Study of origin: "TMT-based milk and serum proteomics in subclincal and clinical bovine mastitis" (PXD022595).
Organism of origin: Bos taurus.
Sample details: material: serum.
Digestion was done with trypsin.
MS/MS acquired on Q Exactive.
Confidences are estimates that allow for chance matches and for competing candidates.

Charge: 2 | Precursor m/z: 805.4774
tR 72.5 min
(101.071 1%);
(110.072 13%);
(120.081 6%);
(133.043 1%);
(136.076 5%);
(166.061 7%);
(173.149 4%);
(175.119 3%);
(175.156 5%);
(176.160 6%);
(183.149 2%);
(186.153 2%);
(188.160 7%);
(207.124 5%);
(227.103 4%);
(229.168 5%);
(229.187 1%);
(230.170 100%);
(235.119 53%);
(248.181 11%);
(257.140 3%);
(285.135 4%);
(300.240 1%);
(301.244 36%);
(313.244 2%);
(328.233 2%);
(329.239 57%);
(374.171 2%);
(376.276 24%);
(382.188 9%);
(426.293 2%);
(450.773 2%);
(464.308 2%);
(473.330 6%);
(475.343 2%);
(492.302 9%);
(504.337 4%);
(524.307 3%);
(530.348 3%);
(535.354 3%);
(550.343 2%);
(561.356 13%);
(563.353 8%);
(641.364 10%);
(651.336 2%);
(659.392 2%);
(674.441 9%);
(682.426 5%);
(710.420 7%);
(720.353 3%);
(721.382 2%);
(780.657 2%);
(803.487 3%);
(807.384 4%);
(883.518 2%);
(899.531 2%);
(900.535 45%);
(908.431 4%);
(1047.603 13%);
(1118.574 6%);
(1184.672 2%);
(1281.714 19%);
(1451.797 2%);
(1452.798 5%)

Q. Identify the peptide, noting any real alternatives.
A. (tmt)-VPHFPEIGQK(tmt)
Match confidence: very high, 99%
Other possibilities: none in contention

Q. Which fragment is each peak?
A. y1 at 376.276; y2 at 504.337; y3 at 561.356; y4 at 674.441; y5 at 803.487; y6 at 900.535; y6²⁺ at 450.773; y7 at 1047.603; y7²⁺ at 524.307; y8 at 1184.672; y9 at 1281.714; y9²⁺ at 641.364; b1 at 329.239; b2 at 426.293; b3 at 563.353; b4 at 710.420; y6-NH3 at 883.518; a1 at 301.244; a3 at 535.354; a4 at 682.426; internal PH-CO at 207.124; internal PE at 227.103; internal PH at 235.119; internal HF-CO at 257.140; internal HF at 285.135; internal FPE at 374.171; internal PHF at 382.188; imm Q at 101.071; imm H at 110.072; imm F at 120.081; tag ion at 230.170

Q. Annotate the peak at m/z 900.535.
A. The ion at m/z 900.535 is y6, corresponding to the last 6 residues (PEIGQK), charge 1+.

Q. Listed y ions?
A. y1, y2, y3, y4, y5, y6, y7, y8 and y9.